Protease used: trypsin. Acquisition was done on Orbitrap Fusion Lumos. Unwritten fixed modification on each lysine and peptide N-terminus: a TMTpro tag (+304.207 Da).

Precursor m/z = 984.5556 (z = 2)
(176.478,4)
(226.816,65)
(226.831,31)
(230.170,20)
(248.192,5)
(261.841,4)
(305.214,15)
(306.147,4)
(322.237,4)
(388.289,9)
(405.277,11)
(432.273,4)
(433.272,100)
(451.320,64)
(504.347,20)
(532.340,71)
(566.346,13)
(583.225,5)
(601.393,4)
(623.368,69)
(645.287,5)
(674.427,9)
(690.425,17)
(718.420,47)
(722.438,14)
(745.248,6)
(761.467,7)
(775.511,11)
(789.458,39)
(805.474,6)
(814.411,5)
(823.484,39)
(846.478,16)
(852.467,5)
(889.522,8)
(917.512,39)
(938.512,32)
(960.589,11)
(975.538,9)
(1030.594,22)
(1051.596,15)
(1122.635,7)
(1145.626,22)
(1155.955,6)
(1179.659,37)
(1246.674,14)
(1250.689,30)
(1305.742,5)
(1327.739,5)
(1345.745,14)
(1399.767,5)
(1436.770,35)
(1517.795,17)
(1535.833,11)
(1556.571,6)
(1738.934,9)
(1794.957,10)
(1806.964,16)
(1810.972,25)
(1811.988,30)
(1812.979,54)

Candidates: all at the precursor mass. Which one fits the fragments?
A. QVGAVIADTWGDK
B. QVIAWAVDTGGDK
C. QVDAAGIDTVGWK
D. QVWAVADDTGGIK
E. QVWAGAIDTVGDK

E, which is QVWAGAIDTVGDK.

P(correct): 99%
Peaks accounted for: 433.27 = b1 | 532.34 = b2 | 623.37 = y3 | 451.32 = y1 | 718.42 = b3 | 789.46 = b4 | 823.48 = y5 | 917.51 = b6 | 1179.66 = y9 | 1436.77 = y11 | 938.51 = y6 | 1250.69 = y10 | 1145.63 = b8 | 1030.59 = b7 | 504.35 = a2 | 690.43 = a3 | 1517.80 = b12 | 846.48 = b5 | 305.21 = whole tag | 1051.60 = y7 | 1345.75 = b10 | 1246.67 = b9 | 722.44 = y4 | 566.35 = y2 | 405.28 = a1 | 1535.83 = y12 | 889.52 = a6 | 1122.64 = y8 | 761.47 = a4 | 805.47 = y5-H2O | 1327.74 = b10-H2O